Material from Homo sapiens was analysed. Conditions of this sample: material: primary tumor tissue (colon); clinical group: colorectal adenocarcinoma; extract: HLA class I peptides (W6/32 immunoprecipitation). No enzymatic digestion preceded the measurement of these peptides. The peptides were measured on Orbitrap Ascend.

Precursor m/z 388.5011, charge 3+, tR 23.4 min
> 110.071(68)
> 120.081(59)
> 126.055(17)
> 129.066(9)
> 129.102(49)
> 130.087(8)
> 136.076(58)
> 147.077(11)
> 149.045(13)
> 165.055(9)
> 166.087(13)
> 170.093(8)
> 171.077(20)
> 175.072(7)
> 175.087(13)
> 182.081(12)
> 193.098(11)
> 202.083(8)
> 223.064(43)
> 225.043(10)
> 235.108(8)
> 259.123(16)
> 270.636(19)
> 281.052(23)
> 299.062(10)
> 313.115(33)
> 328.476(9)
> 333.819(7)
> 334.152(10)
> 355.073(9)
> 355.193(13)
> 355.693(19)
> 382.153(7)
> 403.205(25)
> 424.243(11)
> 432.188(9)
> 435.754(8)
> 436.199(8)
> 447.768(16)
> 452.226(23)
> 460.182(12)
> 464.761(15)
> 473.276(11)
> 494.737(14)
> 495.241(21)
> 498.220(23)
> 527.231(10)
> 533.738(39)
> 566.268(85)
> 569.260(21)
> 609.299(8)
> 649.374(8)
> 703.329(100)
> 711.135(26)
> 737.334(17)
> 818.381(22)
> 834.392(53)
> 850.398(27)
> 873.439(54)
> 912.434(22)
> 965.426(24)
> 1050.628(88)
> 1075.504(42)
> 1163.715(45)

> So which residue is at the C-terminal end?
It is tyrosine (Y).

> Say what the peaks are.
182.08: y1 +Y; 452.23: y3 +NR; 566.27: y4 +N; 703.33: y5 +H; 850.40: y6 +F; 965.43: y7 +D; 171.08: a2; 110.07: imm H; 120.08: imm F; 136.08: imm Y

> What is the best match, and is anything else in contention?
[Gln->pyro-Glu]-QSDFHNNRY, 0.99

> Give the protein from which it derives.
Macrophage colony-stimulating factor 1 receptor (CSF1R, P07333), residues 249 to 257.